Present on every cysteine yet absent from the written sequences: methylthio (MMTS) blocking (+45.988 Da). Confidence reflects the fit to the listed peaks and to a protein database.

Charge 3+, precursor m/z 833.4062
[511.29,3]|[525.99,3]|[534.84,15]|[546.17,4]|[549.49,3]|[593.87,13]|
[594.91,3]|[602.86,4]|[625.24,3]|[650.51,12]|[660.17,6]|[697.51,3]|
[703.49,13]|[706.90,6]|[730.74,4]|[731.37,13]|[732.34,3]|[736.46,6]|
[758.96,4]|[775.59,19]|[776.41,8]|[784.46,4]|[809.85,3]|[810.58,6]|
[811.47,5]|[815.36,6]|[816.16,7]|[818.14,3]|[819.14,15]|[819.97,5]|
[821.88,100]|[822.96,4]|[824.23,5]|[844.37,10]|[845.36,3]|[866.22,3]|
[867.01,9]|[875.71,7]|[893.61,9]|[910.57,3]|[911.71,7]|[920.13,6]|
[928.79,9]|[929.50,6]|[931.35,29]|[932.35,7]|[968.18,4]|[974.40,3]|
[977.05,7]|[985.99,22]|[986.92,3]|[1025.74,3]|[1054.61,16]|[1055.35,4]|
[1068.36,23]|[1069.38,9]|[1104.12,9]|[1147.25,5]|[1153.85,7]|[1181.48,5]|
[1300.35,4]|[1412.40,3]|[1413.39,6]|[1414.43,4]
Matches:
  QYVHNACGTIALIHSLANNQER (very high)
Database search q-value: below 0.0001; Protein match: Ubiquitin carboxyl-terminal hydrolase (BEMITA_LOCUS9806, A0A9P0C5Y3); Residues: 86-107; Observed mass: 2497.197 Da
Assignments:
y(8): 931.35
y(9): 1068.36
y(18)(2+): 985.99
b(21)(3+) or b(14)-H2O(2+): 775.59
y(19)(2+): 1054.61
y(9)(2+): 534.84
y(15)(2+) or b(15)-H2O(2+): 819.14
y(19)(3+): 703.49
b(11)-H2O(2+): 593.87
y(6): 731.37
b(12)-H2O(2+): 650.51
y(7): 844.37
y(20)(2+): 1104.12
y(17)(2+): 928.79
y(16)(2+): 893.61
y(9) iso1: 1069.38
y(8) iso1: 932.35
y(5): 660.17
y(10): 1181.48
b(14)(2+): 784.46
b(11)(2+): 602.86
y(4): 546.17
y(6) iso1: 732.34
b(5)-NH3: 625.24
y(7) iso1: 845.36

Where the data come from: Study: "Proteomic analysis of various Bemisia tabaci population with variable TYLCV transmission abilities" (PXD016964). This sample is of Bemisia tabaci origin. Experimental condition: material: whole adult insects; medium: cotton seedlings. Protease used: trypsin. The instrument was LTQ Orbitrap Velos. The fragment scans are low resolution (about ±0.5 m/z).